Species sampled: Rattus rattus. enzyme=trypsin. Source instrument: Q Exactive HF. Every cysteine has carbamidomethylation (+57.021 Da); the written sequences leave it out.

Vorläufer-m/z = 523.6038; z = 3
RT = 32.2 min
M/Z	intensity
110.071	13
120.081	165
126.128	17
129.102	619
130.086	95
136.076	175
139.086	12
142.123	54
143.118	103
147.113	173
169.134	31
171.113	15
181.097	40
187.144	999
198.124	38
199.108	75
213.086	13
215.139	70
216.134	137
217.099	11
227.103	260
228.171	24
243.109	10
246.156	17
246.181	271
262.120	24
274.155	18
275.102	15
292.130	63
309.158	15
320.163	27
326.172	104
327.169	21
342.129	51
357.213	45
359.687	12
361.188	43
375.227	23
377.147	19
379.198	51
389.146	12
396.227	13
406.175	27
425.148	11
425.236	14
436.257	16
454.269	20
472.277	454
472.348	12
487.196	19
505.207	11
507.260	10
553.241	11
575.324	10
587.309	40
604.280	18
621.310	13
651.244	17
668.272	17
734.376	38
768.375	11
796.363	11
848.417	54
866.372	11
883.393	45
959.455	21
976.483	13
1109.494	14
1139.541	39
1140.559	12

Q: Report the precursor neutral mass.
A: That works out to 1567.790 Da: (m/z − 1.00728) × 3.

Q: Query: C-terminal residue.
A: K, lysine.

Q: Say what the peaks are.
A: 120.08 -> immonium F, 129.10 -> y1-H2O, 130.09 -> y1-NH3, 136.08 -> immonium Y, 147.11 -> y1, 187.14 -> a2, 198.12 -> int(SK-H2O), 199.11 -> int(PE-CO), 213.09 -> int(DP), 215.14 -> b2, 216.13 -> int(SK), 227.10 -> int(PE), 228.17 -> y2-H2O, 243.11 -> int(QN), 246.18 -> y2, 262.12 -> int(NF), 292.13 -> int(YQ), 326.17 -> int(PEV), 342.13 -> int(DPE), 357.21 -> y3-H2O, 361.19 -> int(SKY-H2O), 375.23 -> y3, 377.15 -> int(NFD), 379.20 -> int(SKY), 406.18 -> int(YQN), 454.27 -> y4-H2O, 472.28 -> y4, 505.21 -> int(QNFD), 507.26 -> int(SKYQ), 553.24 -> int(YQNF), 575.32 -> b5-H2O, 587.31 -> y5, 734.38 -> y6, 848.42 -> y7, 959.46 -> y8-NH3, 976.48 -> y8, 1139.54 -> y9

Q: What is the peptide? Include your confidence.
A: TLSKYQNFDPEVK
Match confidence: secure, 99%

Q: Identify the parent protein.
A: Prothrombin (F2, P18292, Rattus norvegicus), residues 246 to 258.